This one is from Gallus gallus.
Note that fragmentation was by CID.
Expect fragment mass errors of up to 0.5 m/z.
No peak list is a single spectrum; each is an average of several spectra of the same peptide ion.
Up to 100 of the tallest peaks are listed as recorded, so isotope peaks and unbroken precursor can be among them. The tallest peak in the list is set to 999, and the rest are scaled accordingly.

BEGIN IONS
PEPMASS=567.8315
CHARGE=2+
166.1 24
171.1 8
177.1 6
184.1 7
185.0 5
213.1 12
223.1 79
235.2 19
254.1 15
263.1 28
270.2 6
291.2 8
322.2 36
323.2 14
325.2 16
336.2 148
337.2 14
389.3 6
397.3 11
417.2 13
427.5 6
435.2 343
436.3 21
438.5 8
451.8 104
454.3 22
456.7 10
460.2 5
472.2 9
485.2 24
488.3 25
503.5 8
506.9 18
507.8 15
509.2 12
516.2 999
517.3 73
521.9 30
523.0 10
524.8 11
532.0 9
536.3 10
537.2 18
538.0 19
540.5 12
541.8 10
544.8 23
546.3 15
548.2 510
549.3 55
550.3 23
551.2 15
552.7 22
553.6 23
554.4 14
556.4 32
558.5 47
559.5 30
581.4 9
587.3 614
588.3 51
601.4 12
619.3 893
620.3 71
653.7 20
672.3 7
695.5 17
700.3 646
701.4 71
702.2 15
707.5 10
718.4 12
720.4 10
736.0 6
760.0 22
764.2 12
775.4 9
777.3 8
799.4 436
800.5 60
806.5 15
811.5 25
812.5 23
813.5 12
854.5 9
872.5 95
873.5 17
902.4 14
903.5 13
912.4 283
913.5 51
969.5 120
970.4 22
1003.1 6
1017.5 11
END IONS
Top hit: YVPGVALVLGF
How sure: secure
Mods: none
Molecular formula: C57H87N11O13
Calculated mass: 1133.6485 Da
Cleavages seen: 7 of 10
Protein's organism: Gallus gallus
Assigned peaks: 166.1 (y1); 223.1 (y2); 336.2 (y3); 435.2 (y4); 548.2 (y5); 619.3 (y6); 872.5 (y9); 263.1 (b2); 516.2 (b5); 587.3 (b6); 700.3 (b7); 799.4 (b8); 912.4 (b9); 969.5 (b10); 488.3 (a5); 436.3 (y4+i); 517.3 (b5+i); 549.3 (y5+i); 588.3 (b6+i); 620.3 (y6+i); 701.4 (b7+i); 800.5 (b8+i); 873.5 (y9+i); 913.5 (b9+i); 970.4 (b10+i)